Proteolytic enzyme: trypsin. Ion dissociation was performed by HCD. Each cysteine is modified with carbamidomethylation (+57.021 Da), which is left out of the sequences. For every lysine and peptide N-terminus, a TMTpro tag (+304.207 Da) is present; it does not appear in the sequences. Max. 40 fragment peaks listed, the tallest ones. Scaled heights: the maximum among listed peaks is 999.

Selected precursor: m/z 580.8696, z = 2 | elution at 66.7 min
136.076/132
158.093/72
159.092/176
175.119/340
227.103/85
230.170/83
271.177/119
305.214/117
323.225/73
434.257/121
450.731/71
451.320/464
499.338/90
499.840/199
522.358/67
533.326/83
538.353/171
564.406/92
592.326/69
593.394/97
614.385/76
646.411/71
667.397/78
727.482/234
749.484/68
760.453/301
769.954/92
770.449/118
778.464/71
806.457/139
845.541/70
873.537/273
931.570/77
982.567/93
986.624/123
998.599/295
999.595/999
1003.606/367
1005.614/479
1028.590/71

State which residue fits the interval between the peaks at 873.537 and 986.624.
The gap equals 113.087 and corresponds to leucine or isoleucine (L/I), which has a residue mass of 113.084.

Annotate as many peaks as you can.
158.093 y1-NH3+
175.119 y1+
271.177 y2-NH3+
305.214 whole tag
434.257 b1+
533.326 b2+
646.411 b3+
727.482 y7+
760.453 b5+
845.541 a6+
873.537 b6+
986.624 b7+

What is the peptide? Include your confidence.
1. EVLGGLLR	0.99